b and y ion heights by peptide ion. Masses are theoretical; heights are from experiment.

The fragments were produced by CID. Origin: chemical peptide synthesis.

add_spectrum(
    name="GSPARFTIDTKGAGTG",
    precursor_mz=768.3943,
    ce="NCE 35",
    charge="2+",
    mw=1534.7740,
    data=[(945.479, 100.0, "b9"), (591.310, 58.4, "y7"), (1174.621, 27.0, "b11"), (830.452, 26.7, "b8"), (651.844, 26.0, "b13 2+"), (1046.526, 20.2, "b10"), (696.367, 18.5, "y14 2+"), (730.878, 18.0, "b15 2+"), (616.320, 15.3, "b6"), (616.325, 15.3, "b12 2+"), (717.368, 11.2, "b7"), (706.337, 11.1, "y8"), (680.354, 7.7, "b14 2+"), (490.262, 6.2, "y6"), (469.252, 5.7, "b5"), (362.167, 4.5, "y5"), (1067.537, 4.2, "y11"), (819.421, 4.0, "y9"), (587.814, 3.0, "b11 2+"), (920.468, 2.5, "y10"), (473.243, 2.4, "b9 2+"), (739.884, 2.3, "y15 2+"), (647.841, 2.2, "y13 2+"), (612.323, 1.7, "y12 2+"), (1231.643, 1.6, "b12"), (1302.680, 1.1, "b13"), (313.151, 0.9, "b4"), (1294.675, 0.7, "y13"), (1223.638, 0.7, "y12"), (1359.702, 0.6, "b14"), (534.272, 0.6, "y11 2+"), (242.114, 0.5, "b3"), (234.108, 0.5, "y3"), (410.214, 0.4, "y9 2+"), (1391.728, 0.4, "y14"), (305.146, 0.3, "y4")]
)

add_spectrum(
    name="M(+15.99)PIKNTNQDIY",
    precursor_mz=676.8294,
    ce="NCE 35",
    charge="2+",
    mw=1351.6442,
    data=[(586.292, 100.0, "b10 2+"), (529.750, 59.4, "b9 2+"), (554.785, 9.6, "y9 2+"), (358.180, 7.9, "b3"), (1058.494, 7.8, "b9"), (943.467, 7.0, "b8"), (815.408, 5.4, "b7"), (995.479, 4.9, "y8"), (498.243, 4.0, "y8 2+"), (538.251, 2.9, "y4"), (472.237, 2.9, "b8 2+"), (295.165, 2.8, "y2"), (701.365, 2.6, "b6"), (486.274, 2.1, "b4"), (245.095, 1.8, "b2"), (1108.563, 1.6, "y9"), (1171.578, 1.5, "b10"), (410.192, 1.4, "y3"), (867.384, 1.2, "y7"), (603.312, 1.1, "y10 2+"), (600.317, 1.1, "b5"), (652.294, 1.1, "y5"), (408.208, 0.9, "b7 2+"), (1205.616, 0.5, "y10"), (753.341, 0.4, "y6"), (351.186, 0.1, "b6 2+")]
)

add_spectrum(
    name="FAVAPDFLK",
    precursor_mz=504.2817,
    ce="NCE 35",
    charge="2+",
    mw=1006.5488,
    data=[(789.451, 100.0, "y7"), (690.382, 81.6, "y6"), (619.345, 65.1, "y5"), (219.113, 61.2, "b2"), (318.181, 32.2, "b3"), (389.218, 22.2, "b4"), (395.229, 14.9, "y7 2+"), (860.488, 6.6, "y8"), (861.451, 5.4, "b8"), (310.176, 3.7, "y5 2+"), (407.265, 2.0, "y3"), (601.298, 1.3, "b6"), (430.747, 0.8, "y8 2+"), (522.292, 0.6, "y4"), (748.366, 0.6, "b7"), (260.197, 0.5, "y2"), (486.271, 0.4, "b5"), (345.695, 0.4, "y6 2+"), (147.113, 0.3, "y1"), (261.650, 0.1, "y4 2+")]
)

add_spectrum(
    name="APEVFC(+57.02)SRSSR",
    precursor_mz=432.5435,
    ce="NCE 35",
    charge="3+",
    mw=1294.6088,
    data=[(564.267, 100.0, "y9 2+"), (499.745, 38.7, "y8 2+"), (450.211, 35.2, "y7 2+"), (376.677, 11.9, "y6 2+"), (612.793, 9.1, "y10 2+"), (169.097, 8.4, "b2"), (298.140, 6.8, "b3"), (397.208, 4.9, "b4"), (592.316, 3.7, "y5"), (296.662, 3.6, "y5 2+"), (349.183, 1.0, "y3"), (474.224, 0.9, "b8 2+"), (561.256, 0.9, "b10 2+"), (175.095, 0.9, "y3 2+"), (175.119, 0.9, "y1"), (544.277, 0.7, "b5"), (253.146, 0.5, "y4 2+"), (517.740, 0.4, "b9 2+"), (262.151, 0.4, "y2"), (505.284, 0.3, "y4"), (131.579, 0.3, "y2 2+"), (704.307, 0.3, "b6"), (752.347, 0.2, "y6"), (791.339, 0.1, "b7"), (899.415, 0.1, "y7")]
)

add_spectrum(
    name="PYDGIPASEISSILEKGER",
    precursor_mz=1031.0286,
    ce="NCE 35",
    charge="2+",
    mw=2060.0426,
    data=[(1515.801, 100.0, "y14"), (843.457, 27.9, "y16 2+"), (758.404, 26.3, "y14 2+"), (376.150, 11.5, "b3"), (546.256, 9.2, "b5"), (433.172, 7.7, "b4"), (1018.553, 7.6, "y9"), (900.971, 7.6, "y17 2+"), (1131.637, 7.4, "y10"), (1347.711, 7.1, "y12"), (731.405, 6.1, "y6"), (931.521, 5.2, "y8"), (489.278, 4.5, "y4"), (1260.679, 4.4, "y11"), (844.489, 4.3, "y7"), (618.321, 3.3, "y5"), (1418.749, 2.9, "y13"), (982.502, 2.0, "y18 2+"), (361.183, 2.0, "y3"), (930.420, 1.9, "b9"), (1700.874, 1.8, "b16"), (714.346, 1.4, "b7"), (1685.907, 1.3, "y16"), (1572.779, 1.3, "b15"), (1886.938, 1.3, "b18"), (1130.536, 1.3, "b11"), (814.946, 1.3, "y15 2+"), (1330.652, 1.2, "b13"), (674.359, 1.0, "y12 2+"), (1443.737, 0.9, "b14"), (1043.504, 0.7, "b10"), (643.309, 0.7, "b6"), (801.378, 0.6, "b8"), (1628.885, 0.6, "y15"), (1800.934, 0.4, "y17"), (1217.568, 0.4, "b12"), (709.878, 0.3, "y13 2+"), (566.322, 0.3, "y10 2+"), (304.162, 0.2, "y2"), (1757.896, 0.2, "b17"), (879.451, 0.2, "b17 2+"), (1963.997, 0.1, "y18")]
)

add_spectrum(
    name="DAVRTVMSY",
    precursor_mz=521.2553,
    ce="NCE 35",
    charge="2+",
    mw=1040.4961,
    data=[(773.397, 100.0, "b7"), (642.357, 57.0, "b6"), (269.113, 55.5, "y2"), (860.429, 54.2, "b8"), (400.154, 33.5, "y3"), (182.081, 20.9, "y1"), (756.371, 20.2, "y6"), (430.718, 15.8, "b8 2+"), (442.241, 10.2, "b4"), (855.439, 9.7, "y7"), (600.270, 6.0, "y5"), (286.140, 5.2, "b3"), (543.289, 4.8, "b5"), (187.071, 3.6, "b2"), (499.222, 2.9, "y4"), (387.202, 1.3, "b7 2+"), (463.742, 0.8, "y8 2+"), (378.689, 0.2, "y6 2+"), (321.682, 0.2, "b6 2+"), (926.476, 0.1, "y8"), (272.148, 0.1, "b5 2+"), (221.624, 0.1, "b4 2+")]
)

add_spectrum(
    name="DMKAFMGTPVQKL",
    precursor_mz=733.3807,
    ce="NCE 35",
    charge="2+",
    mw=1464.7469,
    data=[(724.316, 100.0, "b6"), (675.867, 89.3, "y12 2+"), (1206.565, 70.6, "b11"), (667.833, 53.8, "b12 2+"), (584.377, 19.5, "y5"), (603.786, 14.6, "b11 2+"), (610.347, 13.7, "y11 2+"), (260.197, 10.2, "y2"), (593.275, 6.3, "b5"), (1091.592, 6.1, "y10"), (1020.555, 5.5, "y9"), (685.424, 4.9, "y6"), (490.222, 4.7, "b9 2+"), (546.299, 4.4, "y10 2+"), (446.207, 3.8, "b4"), (539.757, 3.7, "b10 2+"), (391.172, 3.3, "b7 2+"), (742.446, 3.1, "y7"), (487.324, 2.7, "y4"), (873.486, 2.6, "y8"), (781.337, 2.4, "b7"), (375.170, 2.1, "b3"), (343.216, 2.0, "y6 2+"), (882.385, 2.0, "b8"), (437.247, 1.7, "y8 2+"), (979.438, 1.6, "b9"), (388.255, 1.6, "y3"), (1078.506, 1.0, "b10"), (1334.660, 1.0, "b12"), (1219.687, 0.9, "y11"), (247.075, 0.4, "b2"), (1350.727, 0.1, "y12")]
)

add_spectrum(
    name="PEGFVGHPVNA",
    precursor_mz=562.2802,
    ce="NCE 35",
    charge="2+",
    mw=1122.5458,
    data=[(517.756, 100.0, "b10 2+"), (724.341, 80.7, "b7"), (897.458, 58.4, "y9"), (400.219, 53.9, "y4"), (920.462, 34.6, "b9"), (594.299, 33.0, "y6"), (460.735, 26.1, "b9 2+"), (693.368, 25.9, "y7"), (530.261, 22.6, "b5"), (227.103, 18.0, "b2"), (431.193, 13.0, "b4"), (204.098, 11.2, "y2"), (1026.500, 8.7, "y10"), (284.124, 8.5, "b3"), (840.436, 6.1, "y8"), (537.278, 5.4, "y5"), (362.674, 5.0, "b7 2+"), (411.201, 4.3, "b8 2+"), (821.394, 3.1, "b8"), (587.282, 2.5, "b6"), (1034.505, 1.6, "b10"), (449.233, 1.5, "y9 2+"), (303.166, 1.1, "y3"), (347.188, 0.6, "y7 2+"), (269.143, 0.3, "y5 2+")]
)

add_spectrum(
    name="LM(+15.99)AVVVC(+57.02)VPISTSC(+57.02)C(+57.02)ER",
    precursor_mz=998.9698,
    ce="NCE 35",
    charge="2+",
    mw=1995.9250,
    data=[(1109.471, 100.0, "y9"), (888.468, 33.3, "b8"), (1368.570, 32.6, "y11"), (1467.639, 26.0, "y12"), (1208.540, 17.3, "y10"), (789.400, 16.1, "b7"), (899.335, 16.0, "y7"), (1566.707, 13.6, "y13"), (530.301, 9.2, "b5"), (629.369, 9.1, "b6"), (711.255, 6.4, "y5"), (431.232, 6.3, "b4"), (812.303, 5.6, "y6"), (1098.605, 5.0, "b10"), (332.164, 2.7, "b3"), (1665.776, 1.9, "y14"), (624.223, 1.8, "y4"), (1012.419, 1.8, "y8"), (1736.813, 1.7, "y15"), (868.910, 1.4, "y15 2+"), (1185.637, 1.4, "b11"), (1286.685, 1.3, "b12"), (942.428, 0.9, "y16 2+"), (1822.821, 0.9, "b16"), (464.192, 0.9, "y3"), (985.521, 0.8, "b9"), (734.323, 0.5, "y12 2+"), (1373.717, 0.5, "b13"), (1533.747, 0.5, "b14"), (304.162, 0.3, "y2"), (833.391, 0.3, "y14 2+"), (555.239, 0.3, "y9 2+"), (1693.778, 0.3, "b15")]
)